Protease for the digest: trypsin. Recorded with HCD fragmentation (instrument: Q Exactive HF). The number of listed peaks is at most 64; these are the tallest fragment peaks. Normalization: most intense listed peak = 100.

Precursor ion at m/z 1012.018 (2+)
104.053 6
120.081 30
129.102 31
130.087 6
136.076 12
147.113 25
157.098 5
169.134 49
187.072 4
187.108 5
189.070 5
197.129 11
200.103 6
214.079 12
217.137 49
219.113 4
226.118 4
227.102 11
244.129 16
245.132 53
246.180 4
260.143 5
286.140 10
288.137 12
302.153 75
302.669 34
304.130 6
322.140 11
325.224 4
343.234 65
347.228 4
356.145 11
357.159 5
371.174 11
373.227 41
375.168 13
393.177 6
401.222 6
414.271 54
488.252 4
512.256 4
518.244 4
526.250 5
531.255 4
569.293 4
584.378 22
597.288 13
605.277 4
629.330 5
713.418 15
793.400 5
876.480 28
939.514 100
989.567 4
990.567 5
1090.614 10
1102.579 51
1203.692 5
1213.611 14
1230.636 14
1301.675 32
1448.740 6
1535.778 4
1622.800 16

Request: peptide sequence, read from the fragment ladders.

The precursor at m/z 1012.018 with charge 2+ has a neutral mass of 2022.021 Da.

y series, read from the C-terminus, beginning at water plus a proton (19.018):
y1 147.113: +128.095 = K
y2 246.180: +99.067 = V
y3 343.234: +97.054 = P
y4 414.271: +71.037 = A
y6 584.378: +170.107 = a gap that fits A + V, or G + L/I (order open)
y7 713.418: +129.040 = E
y9 939.514: +226.096 = a gap that fits E + P (order open)
y10 1102.579: +163.065 = Y
y11 1230.636: +128.057 = Q
y12 1301.675: +71.039 = A
y13 1448.740: +147.065 = F
y14 1535.778: +87.038 = S
y15 1622.800: +87.022 = S
From the last y ion to the intact peptide (MH+): 400.23 = an unread stretch

b ions read from the N-terminal end; the starting point is a proton (1.007):
b2 245.132: +244.125 = a gap that fits F + P, or L/I + M (order open)
b3 302.153: +57.021 = G
b4 401.222: +99.069 = V
b5 488.252: +87.030 = S

Together the steps give {244.125}GVSSFAQY{226.096}E{170.107}APVK, with each open stretch written as its mass.

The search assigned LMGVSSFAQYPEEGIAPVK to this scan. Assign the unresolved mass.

- LM: calculated 244.125, observed 244.125
- PE: calculated 226.095, observed 226.096
- GI: calculated 170.106, observed 170.107
Peptide mass: 2022.013 Da (calculated).

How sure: 0.99
Labelled peaks: 104.05 = imm. M, 120.08 = imm. F, 129.10 = y1-H2O+, 130.09 = y1-NH3+, 136.08 = imm. Y, 147.11 = y1+, 157.10 = internal GV, 169.13 = internal PV-CO, 187.07 = internal EG, 187.11 = internal VS, 189.07 = internal MG, 197.13 = internal PV, 200.10 = internal AQ, 217.14 = a2+, 219.11 = internal FA, 226.12 = internal GVS-H2O, 227.10 = internal PE, 244.13 = internal GVS, 245.13 = b2+, 246.18 = y2+, 288.14 = internal MGV, 302.15 = b3+, 304.13 = internal SSF-H2O, 322.14 = internal SSF, 325.22 = y3-H2O+, 343.23 = y3+, 356.15 = internal PEE, 373.23 = a4+, 375.17 = internal MGVS, 393.18 = internal SSFA, 401.22 = b4+, 414.27 = y4+, 488.25 = b5+, 526.25 = internal PEEGI, 584.38 = y6+, 597.29 = internal PEEGIA, 713.42 = y7+, 939.51 = y9+, 1102.58 = y10+, 1213.61 = y11-NH3+, 1230.64 = y11+, 1301.68 = y12+, 1448.74 = y13+, 1535.78 = y14+, 1622.80 = y15+